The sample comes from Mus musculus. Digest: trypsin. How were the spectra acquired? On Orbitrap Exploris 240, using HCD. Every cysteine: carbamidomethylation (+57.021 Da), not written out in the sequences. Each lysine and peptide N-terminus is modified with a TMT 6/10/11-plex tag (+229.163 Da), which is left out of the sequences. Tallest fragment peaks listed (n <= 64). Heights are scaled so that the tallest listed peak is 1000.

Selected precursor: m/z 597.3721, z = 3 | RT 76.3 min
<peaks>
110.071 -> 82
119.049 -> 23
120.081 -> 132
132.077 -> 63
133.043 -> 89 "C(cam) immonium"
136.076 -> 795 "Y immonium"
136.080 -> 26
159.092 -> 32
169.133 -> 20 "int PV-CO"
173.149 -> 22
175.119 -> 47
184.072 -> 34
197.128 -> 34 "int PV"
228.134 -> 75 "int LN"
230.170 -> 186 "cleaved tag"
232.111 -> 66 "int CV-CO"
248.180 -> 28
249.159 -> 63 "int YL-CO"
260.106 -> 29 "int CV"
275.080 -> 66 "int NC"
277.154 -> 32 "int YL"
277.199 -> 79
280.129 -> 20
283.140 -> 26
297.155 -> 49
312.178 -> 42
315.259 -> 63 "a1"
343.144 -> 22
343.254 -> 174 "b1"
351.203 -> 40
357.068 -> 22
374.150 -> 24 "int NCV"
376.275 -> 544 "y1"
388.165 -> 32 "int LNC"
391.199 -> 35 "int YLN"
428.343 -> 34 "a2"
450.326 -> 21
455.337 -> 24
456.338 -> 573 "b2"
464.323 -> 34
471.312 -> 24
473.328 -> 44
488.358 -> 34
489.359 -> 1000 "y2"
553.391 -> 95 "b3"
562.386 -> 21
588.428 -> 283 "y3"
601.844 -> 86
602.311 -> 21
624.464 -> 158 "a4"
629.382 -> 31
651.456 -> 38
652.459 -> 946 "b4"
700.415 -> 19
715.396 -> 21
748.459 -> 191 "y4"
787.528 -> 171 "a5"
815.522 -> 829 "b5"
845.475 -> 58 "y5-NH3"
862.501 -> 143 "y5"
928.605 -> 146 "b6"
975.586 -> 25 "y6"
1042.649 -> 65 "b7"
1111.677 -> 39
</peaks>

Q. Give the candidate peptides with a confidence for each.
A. {"LLPVYLNCVLK": "secure"}

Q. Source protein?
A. SEC24 homolog C, COPII coat complex component (Sec24c, G3X972), residues 905 to 915.

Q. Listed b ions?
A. b1, b2, b3, b4, b5, b6 and b7.

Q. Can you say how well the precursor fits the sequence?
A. Error in ppm: +0.2 (calculated m/z 597.3720).

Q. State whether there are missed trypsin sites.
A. No.